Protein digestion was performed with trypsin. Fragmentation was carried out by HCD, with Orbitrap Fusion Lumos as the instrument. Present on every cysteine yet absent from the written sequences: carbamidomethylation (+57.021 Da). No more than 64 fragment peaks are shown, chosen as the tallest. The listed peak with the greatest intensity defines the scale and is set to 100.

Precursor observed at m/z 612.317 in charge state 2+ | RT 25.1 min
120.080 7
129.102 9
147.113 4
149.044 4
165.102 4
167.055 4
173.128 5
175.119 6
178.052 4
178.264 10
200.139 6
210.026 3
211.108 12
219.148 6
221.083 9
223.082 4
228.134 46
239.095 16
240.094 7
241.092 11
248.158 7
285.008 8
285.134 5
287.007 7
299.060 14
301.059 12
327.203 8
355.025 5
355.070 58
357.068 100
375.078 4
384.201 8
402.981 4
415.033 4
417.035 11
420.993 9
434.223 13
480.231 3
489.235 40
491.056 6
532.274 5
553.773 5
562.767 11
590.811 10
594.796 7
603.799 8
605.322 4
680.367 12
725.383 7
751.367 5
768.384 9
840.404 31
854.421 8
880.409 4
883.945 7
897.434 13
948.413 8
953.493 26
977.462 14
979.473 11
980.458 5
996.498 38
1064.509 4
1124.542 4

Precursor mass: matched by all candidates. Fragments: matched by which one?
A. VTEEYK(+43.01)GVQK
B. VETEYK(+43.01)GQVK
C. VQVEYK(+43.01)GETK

It is C, VQVEYK(+43.01)GETK. Matched b and y ions stand at 2 for A, 2 for B and 10 for C.

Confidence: good, 90%
Matched peaks:
129.10	y1-18
147.11	y1
200.14	a2
211.11	b2-17
228.13	b2
248.16	y2
327.20	b3
434.22	y4
480.23	b8-17(2+)
553.77	y9-18(2+)
603.80	parent-17(2+)
605.32	y5
751.37	y6-17
768.38	y6
880.41	y7-17
897.43	y7
979.47	y8-17
996.50	y8
1124.54	y9